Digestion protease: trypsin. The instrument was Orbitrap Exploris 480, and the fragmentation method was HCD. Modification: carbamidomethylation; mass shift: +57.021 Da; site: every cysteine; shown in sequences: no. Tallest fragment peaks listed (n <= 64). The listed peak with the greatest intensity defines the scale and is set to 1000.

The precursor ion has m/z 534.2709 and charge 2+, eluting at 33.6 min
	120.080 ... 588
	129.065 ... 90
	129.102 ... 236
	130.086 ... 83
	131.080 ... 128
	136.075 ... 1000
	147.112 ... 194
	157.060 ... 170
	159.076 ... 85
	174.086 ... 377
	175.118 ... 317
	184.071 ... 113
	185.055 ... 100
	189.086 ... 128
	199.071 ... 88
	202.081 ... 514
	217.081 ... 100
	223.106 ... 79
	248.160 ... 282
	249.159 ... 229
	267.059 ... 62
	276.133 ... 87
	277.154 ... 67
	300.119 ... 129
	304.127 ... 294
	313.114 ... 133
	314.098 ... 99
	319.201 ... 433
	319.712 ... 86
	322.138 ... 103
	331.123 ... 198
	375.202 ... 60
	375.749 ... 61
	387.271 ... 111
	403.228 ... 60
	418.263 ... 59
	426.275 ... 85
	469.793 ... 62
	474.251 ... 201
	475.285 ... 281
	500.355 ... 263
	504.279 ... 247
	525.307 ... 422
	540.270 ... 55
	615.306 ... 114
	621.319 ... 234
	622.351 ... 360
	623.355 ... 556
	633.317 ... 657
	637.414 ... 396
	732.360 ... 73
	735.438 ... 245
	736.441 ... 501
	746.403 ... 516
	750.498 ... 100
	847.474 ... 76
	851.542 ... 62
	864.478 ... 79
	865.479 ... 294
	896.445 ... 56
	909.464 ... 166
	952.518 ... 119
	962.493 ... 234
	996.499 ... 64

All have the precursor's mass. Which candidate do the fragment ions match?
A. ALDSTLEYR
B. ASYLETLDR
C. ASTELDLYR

The peptide is ASYLETLDR (B). Matched fragment ions of the b and y series: 2 for A, 9 for B and 4 for C.

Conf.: almost certain, 99%
Annotated peaks: [(131.080, "a2"), (136.075, "immonium Y"), (159.076, "b2"), (175.118, "y1"), (304.127, "b3-H2O"), (322.138, "b3"), (403.228, "y3"), (504.279, "y4"), (615.306, "y5-H2O"), (633.317, "y5"), (746.403, "y6"), (909.464, "y7"), (996.499, "y8")]